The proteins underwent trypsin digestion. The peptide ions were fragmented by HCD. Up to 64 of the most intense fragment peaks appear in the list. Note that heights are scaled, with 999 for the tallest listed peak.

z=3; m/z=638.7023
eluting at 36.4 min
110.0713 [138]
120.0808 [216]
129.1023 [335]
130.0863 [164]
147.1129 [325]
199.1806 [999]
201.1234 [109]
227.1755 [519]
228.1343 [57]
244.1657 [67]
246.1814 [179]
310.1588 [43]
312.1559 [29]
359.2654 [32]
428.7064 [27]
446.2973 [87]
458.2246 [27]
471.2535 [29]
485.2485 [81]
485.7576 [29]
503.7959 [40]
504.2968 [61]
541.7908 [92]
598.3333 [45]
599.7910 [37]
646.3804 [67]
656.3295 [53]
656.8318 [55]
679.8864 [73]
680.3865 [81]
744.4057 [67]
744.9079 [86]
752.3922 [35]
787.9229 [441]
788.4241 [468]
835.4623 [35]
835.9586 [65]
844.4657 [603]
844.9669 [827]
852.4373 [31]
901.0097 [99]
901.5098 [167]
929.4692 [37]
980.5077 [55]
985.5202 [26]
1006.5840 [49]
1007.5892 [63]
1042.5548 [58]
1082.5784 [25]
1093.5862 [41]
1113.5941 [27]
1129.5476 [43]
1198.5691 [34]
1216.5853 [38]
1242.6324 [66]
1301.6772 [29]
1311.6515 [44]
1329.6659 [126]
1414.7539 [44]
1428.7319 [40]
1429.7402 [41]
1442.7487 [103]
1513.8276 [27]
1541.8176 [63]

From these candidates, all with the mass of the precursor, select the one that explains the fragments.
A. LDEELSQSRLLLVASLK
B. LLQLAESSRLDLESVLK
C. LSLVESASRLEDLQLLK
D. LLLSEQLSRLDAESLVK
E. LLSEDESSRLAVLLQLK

Chosen: D (LLLSEQLSRLDAESLVK).

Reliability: 99%
Peak annotations: y1 (147.11), y2 (246.18), y3 (359.27), y4 (446.30), y6 (646.38), y12^2 (679.89), y13^2 (744.41), y14^2 (787.92), y15^2 (844.47), y16^2 (901.01), b2 (227.18), y1-H2O (129.10), y1-NH3 (130.09), y15-H2O^2 (835.46), y15-NH3^2 (835.96), a2 (199.18), internal-LS (201.12), internal-LSEQ (458.22), y12^2 iso1 (680.39), y13^2 iso1 (744.91), y14^2 iso1 (788.42), y15^2 iso1 (844.97), y16^2 iso1 (901.51)